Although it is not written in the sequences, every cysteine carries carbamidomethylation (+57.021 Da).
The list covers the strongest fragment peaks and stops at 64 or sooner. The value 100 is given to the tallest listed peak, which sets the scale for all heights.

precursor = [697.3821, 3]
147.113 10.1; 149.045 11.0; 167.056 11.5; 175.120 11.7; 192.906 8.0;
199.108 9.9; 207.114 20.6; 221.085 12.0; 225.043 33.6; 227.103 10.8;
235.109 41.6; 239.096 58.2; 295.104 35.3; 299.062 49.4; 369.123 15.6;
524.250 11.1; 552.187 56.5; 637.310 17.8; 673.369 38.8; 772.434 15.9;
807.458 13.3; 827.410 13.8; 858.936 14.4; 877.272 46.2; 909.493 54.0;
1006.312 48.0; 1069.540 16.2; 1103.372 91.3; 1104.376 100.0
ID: YAIEHNVQIIHVNANQVK - high, 90%
Modifications: none | Molecular formula: C93H148N28O27 | Theoretical neutral mass: 2089.1069 Da | Precursor error: +8.4 ppm | Bond coverage: 7 of 17 | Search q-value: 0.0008 | Taxon: Dictyostelium discoideum | Measured neutral mass: 2089.124 Da | Order not shown by the fragments: Y1-A2, I3-E4, H5-V7, Q8-I10, N13-V17
Fragment assignments: 147.11 -> y1, 207.11 -> a2, 235.11 -> b2, 673.37 -> y6, 772.43 -> y7, 807.46 -> y14(2+), 827.41 -> b7, 909.49 -> y8

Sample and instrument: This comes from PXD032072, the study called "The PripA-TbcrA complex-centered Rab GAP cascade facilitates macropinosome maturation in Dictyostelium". Source species: Dictyostelium discoideum. Enzyme used for proteolysis: trypsin. Fragmentation by HCD; spectra measured on Q Exactive.